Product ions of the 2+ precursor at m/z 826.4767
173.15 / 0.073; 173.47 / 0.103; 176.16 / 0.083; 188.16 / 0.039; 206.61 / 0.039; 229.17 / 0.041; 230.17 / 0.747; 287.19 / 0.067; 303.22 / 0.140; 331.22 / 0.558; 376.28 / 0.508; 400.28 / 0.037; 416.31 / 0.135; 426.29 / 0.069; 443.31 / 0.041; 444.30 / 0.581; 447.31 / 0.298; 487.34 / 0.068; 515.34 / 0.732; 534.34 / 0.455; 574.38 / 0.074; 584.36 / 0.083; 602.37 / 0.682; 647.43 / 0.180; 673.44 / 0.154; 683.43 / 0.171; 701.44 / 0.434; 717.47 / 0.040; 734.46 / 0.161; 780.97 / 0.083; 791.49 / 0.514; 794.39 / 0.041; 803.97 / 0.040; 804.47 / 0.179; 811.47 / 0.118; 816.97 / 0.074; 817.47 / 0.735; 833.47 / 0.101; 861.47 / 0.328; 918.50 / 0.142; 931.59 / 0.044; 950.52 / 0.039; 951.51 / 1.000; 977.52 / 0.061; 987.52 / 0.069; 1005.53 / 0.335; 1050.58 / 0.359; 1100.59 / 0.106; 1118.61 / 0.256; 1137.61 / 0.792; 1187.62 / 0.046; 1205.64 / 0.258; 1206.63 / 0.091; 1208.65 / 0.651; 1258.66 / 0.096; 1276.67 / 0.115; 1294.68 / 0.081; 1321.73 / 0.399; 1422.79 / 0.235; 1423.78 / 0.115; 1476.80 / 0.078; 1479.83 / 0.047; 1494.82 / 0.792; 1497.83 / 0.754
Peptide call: [TMT6plex]-TLASVC[Carbamidomethyl]GSLSAK[TMT6plex]
Posterior probability: 99%
Mods: a TMT 6/10/11-plex tag on the N-terminus, carbamidomethylation on C6 and a TMT 6/10/11-plex tag on K12; Formula: C65[13C]8H128N16[15N]2O22S; Calculated monoisotopic mass: 1650.9380 Da; Error: +0.5 ppm; Bond coverage: 11 of 11; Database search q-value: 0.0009; From protein: Pherophorin domain-containing protein (CHLRE_17g705500v5, A0A2K3CP83); Organism: Chlamydomonas reinhardtii; Neutral mass: 1650.939 Da; Residues the ladder does not order: none
Interpreted peaks:
y1 +K[TMT6plex]	376.28
y2 +A	447.31
y3 +S	534.34
y4 +L	647.43
y5 +S	734.46
y6 +G	791.49
y7 +C[Carbamidomethyl]	951.51
y8 +V	1050.58
y9 +S	1137.61
y10 +A	1208.65
y11 +L	1321.73
b1 +[TMT6plex]-T	331.22
b2 +L	444.30
b3 +A	515.34
b4 +S	602.37
b5 +V	701.44
b6 +C[Carbamidomethyl]	861.47
b7 +G	918.50
b8 +S	1005.53
b9 +L	1118.61
b10 +S	1205.64
b11 +A	1276.67
b2-H2O	426.29
b4-H2O	584.36
b5-H2O	683.43
b11-H2O	1258.66
a1	303.22
a2	416.31
a3	487.34
a4	574.38
a5	673.44
a6	833.47
a8	977.52
precursor-H2O 2+	817.47
intact tag	230.17

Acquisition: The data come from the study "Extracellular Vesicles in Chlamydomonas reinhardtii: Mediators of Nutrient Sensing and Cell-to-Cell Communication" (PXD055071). The sample is from Chlamydomonas reinhardtii. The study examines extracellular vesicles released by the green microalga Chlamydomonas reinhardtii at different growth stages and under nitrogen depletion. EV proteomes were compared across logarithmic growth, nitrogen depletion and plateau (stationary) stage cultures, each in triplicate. The proteins underwent trypsin digestion. Precursors were fragmented using HCD; instrument: Orbitrap Fusion.